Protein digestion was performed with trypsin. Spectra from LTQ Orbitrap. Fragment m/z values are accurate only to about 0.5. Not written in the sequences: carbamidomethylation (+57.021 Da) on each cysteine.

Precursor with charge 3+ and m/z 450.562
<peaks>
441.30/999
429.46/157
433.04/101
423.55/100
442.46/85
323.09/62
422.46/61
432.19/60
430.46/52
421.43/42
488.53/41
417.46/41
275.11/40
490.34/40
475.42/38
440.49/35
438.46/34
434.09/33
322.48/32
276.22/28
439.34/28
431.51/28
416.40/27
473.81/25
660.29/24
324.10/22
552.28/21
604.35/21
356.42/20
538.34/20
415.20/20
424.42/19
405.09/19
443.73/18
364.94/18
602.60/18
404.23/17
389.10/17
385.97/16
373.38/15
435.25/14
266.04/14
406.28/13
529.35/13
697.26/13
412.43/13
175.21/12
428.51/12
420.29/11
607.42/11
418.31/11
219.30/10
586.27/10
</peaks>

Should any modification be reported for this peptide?
Yes; oxidation on M1.

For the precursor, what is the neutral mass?
It is 1348.664 Da, since (m/z − 1.00728) × 3 gives that value.

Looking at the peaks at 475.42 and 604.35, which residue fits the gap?
They sit 128.93 apart, and that matches glutamate (E) (residue mass 129.04).

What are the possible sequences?
M(ox)VKDQQEAEKK (prob. 0.99)

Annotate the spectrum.
m/z 429.46: b7-H2O^2
m/z 438.46: b7^2
m/z 473.81: b8^2
m/z 475.42: y4
m/z 488.53: y8^2
m/z 490.34: b4
m/z 552.28: y9^2
m/z 604.35: y5

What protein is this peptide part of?
Cytoplasmic dynein 1 heavy chain 1 (Dync1h1, Q9JHU4), residues 3241 to 3251.

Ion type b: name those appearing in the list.
b4, b7 and b8.

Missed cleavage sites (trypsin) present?
Missed cleavages: 2; C-terminal to K3 and K10.

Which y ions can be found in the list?
y4, y5, y8 and y9.